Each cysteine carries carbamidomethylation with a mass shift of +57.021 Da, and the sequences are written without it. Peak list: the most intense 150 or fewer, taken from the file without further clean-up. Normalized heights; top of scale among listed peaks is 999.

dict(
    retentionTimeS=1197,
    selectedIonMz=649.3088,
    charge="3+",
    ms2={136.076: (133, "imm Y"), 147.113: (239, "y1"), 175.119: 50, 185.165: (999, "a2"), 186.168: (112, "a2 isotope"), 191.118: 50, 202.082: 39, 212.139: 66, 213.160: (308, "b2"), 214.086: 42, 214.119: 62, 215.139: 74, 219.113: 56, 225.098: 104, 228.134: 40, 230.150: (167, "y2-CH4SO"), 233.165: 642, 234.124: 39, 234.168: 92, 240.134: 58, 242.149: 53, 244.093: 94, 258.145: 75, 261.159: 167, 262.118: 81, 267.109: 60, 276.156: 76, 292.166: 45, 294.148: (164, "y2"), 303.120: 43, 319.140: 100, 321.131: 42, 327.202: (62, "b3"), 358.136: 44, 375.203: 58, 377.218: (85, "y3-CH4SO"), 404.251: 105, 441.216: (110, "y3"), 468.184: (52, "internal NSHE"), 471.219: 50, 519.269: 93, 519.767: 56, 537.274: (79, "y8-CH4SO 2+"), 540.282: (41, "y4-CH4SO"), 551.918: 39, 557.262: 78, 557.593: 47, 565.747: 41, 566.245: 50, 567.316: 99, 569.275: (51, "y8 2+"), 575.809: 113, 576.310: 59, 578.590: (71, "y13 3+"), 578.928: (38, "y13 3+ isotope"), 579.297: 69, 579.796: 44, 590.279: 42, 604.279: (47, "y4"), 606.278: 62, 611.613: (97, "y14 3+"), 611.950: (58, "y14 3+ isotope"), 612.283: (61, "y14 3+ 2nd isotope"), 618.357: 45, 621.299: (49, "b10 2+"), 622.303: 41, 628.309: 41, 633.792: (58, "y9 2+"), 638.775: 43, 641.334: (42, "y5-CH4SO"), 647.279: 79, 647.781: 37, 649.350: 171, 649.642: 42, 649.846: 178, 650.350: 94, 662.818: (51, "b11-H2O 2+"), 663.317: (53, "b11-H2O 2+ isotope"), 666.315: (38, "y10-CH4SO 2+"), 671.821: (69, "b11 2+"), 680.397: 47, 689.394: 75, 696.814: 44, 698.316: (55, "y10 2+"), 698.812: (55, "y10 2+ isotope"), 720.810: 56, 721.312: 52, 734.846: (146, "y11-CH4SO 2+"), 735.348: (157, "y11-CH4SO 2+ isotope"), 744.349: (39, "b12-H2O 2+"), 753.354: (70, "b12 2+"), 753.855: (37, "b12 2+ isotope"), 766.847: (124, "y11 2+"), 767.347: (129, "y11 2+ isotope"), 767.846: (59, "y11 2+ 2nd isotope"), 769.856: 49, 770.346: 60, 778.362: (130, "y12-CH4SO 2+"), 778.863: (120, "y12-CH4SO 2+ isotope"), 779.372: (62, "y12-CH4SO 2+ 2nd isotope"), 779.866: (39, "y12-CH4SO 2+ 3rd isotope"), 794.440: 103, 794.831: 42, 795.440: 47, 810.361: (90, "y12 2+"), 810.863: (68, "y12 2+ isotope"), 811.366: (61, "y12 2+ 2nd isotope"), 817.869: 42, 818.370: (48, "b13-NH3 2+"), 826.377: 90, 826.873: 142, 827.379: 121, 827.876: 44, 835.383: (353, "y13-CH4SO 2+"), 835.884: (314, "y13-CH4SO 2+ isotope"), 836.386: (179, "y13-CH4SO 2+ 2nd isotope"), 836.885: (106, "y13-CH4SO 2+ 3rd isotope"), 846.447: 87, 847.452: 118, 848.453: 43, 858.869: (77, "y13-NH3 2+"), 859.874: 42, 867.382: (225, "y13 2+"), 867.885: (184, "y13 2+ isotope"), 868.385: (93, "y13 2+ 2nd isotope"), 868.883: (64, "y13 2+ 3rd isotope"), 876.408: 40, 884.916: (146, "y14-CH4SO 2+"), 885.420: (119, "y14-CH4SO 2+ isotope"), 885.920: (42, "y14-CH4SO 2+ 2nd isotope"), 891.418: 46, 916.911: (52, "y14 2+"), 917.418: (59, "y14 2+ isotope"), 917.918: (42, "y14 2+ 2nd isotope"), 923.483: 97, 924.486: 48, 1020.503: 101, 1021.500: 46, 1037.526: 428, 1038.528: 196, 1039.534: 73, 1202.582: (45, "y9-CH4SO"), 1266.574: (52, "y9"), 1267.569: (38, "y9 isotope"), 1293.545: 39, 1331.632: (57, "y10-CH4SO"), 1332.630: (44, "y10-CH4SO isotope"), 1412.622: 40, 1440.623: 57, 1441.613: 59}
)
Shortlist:
1. IVNSHEEERFTYFM[Oxidation]K [firm]
PTMs: oxidation on M14
Formula: C87H128N22O27S
Calculated monoisotopic mass: 1944.9040 Da
Explained intensity: 51%
Backbone bonds with an ion: 12 of 14
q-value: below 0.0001
Protein: DUF2750 domain-containing protein (VSAL_I1354, B6EKF5)
Residues: 12-26
Precursor neutral mass: 1944.905 Da
Probable second peptide in the scan: FLNENLYKEK, 2+, precursor 649.34. Ions: 261.159 [b2]; 276.156 [y2]; 375.203 [b3]; 404.251 [y3]; 567.316 [y4]; 680.397 [y5]; 794.440 [y6]; 923.483 [y7]; 1037.526 [y8]

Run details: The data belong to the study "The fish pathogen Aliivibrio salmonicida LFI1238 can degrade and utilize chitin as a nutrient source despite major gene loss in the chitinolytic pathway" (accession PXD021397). organism=Aliivibrio salmonicida LFI1238. Cultures in minimal medium with 1% beta-chitin harvested at mid-exponential phase; supernatant, pellet and chitin-bound fractions; BugBuster lysis, TCA precipitation, short SDS-gel cleanup, in-gel trypsin digestion, C18 ZipTip; label-free LC-MS/MS on Q Exactive. Experimental condition: strain: LFI1238; medium: minimal medium with 1% beta-chitin as sole carbon source; time: mid-exponential phase. Digest: trypsin. Tandem mass spectra were obtained on Q Exactive by means of HCD fragmentation.